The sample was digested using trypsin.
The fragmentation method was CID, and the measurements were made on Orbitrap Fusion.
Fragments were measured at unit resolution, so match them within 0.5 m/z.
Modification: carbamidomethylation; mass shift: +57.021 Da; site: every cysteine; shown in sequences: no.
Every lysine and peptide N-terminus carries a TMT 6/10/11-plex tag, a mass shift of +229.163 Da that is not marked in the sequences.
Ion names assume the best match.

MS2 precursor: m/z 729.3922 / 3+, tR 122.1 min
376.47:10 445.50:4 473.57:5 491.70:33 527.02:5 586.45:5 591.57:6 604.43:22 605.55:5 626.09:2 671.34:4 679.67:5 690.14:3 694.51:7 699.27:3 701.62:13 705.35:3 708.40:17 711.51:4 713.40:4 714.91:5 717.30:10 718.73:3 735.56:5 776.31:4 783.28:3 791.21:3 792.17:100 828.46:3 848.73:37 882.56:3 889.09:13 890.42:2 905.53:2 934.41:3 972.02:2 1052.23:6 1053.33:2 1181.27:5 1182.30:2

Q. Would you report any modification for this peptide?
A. Yes. What should be reported: oxidation on M4.

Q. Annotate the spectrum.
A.
| m/z | ion |
|---|---|
| 376.47 | y1 +K |
| 604.43 | y3 +ID |
| 717.30 | y4 +L |
| 776.31 | b5 |
| 889.09 | b6 +L |
| 671.34 | b9²⁺ +YEC |
| 792.17 | b11²⁺ +QL |
| 848.73 | b12²⁺ +I |
| 699.27 | y4-H2O |
| 828.46 | y5-NH3 |
| 605.55 | y3 M+1 |

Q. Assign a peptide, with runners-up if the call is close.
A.
* VTAM[Oxidation]QLYECQLIDK - high, 99%